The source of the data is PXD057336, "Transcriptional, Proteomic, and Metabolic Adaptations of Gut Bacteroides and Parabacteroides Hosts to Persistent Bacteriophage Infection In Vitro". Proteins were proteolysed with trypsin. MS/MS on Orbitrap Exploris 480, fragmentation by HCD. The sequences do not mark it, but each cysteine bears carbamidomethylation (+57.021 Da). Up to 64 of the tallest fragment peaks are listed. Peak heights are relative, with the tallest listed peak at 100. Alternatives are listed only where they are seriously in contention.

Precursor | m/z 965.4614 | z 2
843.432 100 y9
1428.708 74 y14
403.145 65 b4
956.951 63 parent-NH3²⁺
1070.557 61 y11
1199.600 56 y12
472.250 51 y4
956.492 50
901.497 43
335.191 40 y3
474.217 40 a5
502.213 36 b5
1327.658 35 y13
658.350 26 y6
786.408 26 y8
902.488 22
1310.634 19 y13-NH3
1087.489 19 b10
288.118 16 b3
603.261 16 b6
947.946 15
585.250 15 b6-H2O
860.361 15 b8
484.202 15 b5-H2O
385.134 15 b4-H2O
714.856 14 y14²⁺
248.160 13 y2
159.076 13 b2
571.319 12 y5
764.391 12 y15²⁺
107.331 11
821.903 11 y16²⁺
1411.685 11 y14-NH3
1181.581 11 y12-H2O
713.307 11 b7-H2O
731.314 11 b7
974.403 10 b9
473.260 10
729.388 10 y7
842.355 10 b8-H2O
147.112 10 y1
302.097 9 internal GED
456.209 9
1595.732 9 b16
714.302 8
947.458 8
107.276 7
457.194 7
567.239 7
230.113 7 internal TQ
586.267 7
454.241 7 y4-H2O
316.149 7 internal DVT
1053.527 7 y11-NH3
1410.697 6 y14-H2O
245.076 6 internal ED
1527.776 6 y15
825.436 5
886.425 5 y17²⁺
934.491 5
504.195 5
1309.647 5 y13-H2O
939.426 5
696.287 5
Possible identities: {"TGEDVTQENLGGASVHSTK": "99%"}
Chemical formula: C78H128N24O33 | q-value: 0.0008 | Stretches of unproven order: T1-G2